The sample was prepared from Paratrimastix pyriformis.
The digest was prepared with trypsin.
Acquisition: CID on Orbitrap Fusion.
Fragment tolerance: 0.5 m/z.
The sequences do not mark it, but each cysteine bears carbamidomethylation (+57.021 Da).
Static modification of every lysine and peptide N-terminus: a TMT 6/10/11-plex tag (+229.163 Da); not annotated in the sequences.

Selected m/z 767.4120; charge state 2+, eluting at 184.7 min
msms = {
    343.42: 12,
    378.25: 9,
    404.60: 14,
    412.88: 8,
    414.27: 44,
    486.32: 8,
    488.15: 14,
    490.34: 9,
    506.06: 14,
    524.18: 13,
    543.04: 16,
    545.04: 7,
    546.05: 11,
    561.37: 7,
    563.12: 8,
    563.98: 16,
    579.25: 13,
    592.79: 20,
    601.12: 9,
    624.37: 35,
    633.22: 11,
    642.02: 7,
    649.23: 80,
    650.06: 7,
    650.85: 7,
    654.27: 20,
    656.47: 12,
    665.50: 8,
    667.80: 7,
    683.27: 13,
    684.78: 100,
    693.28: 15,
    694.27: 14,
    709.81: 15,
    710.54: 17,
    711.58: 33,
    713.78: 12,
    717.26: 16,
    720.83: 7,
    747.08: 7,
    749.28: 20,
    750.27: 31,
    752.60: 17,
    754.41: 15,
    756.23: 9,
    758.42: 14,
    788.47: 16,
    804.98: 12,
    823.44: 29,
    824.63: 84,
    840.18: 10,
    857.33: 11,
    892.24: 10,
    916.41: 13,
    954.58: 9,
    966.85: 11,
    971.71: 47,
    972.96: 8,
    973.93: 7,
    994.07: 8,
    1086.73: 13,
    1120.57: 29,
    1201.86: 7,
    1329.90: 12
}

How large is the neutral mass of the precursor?
That works out to 1532.809 Da: (m/z − 1.00728) × 2.

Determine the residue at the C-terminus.
Tryptophan, written W.

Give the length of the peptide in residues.
Length: 11 residues.

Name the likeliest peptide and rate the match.
LAPLSLFDDQW
Reliability: secure, 99%

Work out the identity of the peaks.
563.12: y4
710.54: y5
823.44: y6
1120.57: y9
343.42: b1
414.27: b2
624.37: b4
711.58: b5
824.63: b6
971.71: b7
1086.73: b8
1201.86: b9
1329.90: b10
758.42: parent-H2O 2+